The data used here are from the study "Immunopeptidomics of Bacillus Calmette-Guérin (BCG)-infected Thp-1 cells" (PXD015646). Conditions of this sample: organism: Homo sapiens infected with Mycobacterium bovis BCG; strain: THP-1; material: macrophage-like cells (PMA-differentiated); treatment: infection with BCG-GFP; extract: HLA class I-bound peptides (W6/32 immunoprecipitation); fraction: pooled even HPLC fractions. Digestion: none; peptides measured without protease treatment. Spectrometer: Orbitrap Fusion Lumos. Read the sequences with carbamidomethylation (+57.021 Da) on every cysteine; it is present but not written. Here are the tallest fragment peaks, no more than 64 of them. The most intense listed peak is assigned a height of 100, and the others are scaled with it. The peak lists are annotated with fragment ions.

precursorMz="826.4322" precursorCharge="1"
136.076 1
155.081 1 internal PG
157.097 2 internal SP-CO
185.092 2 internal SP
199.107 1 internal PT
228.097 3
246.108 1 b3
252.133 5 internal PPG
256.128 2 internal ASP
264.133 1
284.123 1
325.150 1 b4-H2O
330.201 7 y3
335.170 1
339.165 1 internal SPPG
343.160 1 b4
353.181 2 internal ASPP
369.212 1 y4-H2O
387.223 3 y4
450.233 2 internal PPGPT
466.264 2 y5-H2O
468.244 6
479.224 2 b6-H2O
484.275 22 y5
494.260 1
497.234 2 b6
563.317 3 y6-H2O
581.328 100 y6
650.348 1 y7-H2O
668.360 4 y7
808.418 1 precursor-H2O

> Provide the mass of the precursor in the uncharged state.
From (m/z − 1.00728) × 1 we get 825.425 Da.

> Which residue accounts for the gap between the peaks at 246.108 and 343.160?
Gap: 97.052 | Match: proline (P) | Residue mass: 97.053

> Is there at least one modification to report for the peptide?
No, none to report.

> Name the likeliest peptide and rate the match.
SASPPGPTL
Chance of being right: 95%
Runners-up: none in contention

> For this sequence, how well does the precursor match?
theoretical_mz=826.4305; error=+2.0 ppm.

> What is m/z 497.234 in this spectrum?
That peak, m/z 497.234, is b6: the first 6 residues (SASPPG), charge 1+.